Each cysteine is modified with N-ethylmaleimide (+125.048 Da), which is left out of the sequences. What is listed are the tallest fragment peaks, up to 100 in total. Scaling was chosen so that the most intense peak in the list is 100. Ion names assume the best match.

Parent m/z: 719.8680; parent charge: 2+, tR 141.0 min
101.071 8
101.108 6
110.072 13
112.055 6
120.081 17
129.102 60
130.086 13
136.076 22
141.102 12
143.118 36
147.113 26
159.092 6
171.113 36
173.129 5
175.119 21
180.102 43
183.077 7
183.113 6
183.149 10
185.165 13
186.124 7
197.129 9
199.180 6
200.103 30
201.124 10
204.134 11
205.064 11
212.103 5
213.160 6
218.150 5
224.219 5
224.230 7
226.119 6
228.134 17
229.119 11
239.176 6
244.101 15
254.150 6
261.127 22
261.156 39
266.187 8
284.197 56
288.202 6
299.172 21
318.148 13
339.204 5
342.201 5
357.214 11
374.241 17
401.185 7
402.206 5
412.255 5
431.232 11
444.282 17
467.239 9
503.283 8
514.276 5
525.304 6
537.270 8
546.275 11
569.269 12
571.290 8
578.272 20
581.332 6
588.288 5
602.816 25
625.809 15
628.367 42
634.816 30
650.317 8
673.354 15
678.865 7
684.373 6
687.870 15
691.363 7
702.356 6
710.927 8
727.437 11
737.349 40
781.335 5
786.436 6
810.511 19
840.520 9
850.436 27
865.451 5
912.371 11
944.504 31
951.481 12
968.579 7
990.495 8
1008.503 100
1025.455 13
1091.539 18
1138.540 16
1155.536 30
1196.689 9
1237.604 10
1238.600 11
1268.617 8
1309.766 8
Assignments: 147.113 y1 +K; 204.134 y2 +G; 261.156 y3 +G; 374.241 y4 +L; 503.283 y5 +E; 650.317 y6 +M[+15.9949]; 737.349 y7 +S; 850.436 y8 +L; 951.481 y9 +T; 1008.503 y10 +G; 1155.536 y11 +M[+15.9949]; 578.272 y11^2+; 1268.617 y12 +L; 634.816 y12^2+; 691.363 y13^2+ +I; 171.113 b2 +GI; 284.197 b3 +L; 431.232 b4 +M[+15.9949]; 129.102 y1-18; 130.086 y1-17; 186.124 y2-18; 357.214 y4-17; 673.354 y7-64; 786.436 y8-64; 467.239 y9-18^2+; 944.504 y10-64; 990.495 y10-18; 1091.539 y11-64; 546.275 y11-64^2+; 569.269 y11-18^2+; 602.816 y12-64^2+; 625.809 y12-18^2+; 266.187 b3-18; 525.304 b6-64; 571.290 b6-18; 684.373 b7-18; 143.118 a2; 687.870 precursor-64^2+; 173.129 internal-LS-28; 183.113 internal-LS-18; 201.124 internal-LS; 205.064 internal-M[+15.9949]G; 228.134 internal-LGG; 261.127 internal-LM[+15.9949]; 318.148 internal-LM[+15.9949]G; 101.108 imm. K
Peptide: GILM[+15.9949]GTLSM[+15.9949]ELGGK (0.99)
Theoretical neutral mass: 1437.7207 Da | Precursor error: +0.5 ppm | Intensity explained: 60% | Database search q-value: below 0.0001 | Precursor neutral mass: 1437.721 Da
Another precursor seems to contribute: AQVIIMQSYCR, charge 2, m/z 718.85; its peaks: 175.119 y1; 200.103 b2; 299.172 b3; 412.255 b4; 781.335 y5; 912.371 y6; 1025.455 y7; 1138.540 y8; 1237.604 y9

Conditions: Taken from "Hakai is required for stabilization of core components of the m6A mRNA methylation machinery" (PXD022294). Origin (species): Drosophila melanogaster. Sample details: strain: S2R+; material: cells; genotype: control knockdown (lacZ dsRNA). Digestion: trypsin. How were the spectra acquired? On Q Exactive Plus, using HCD.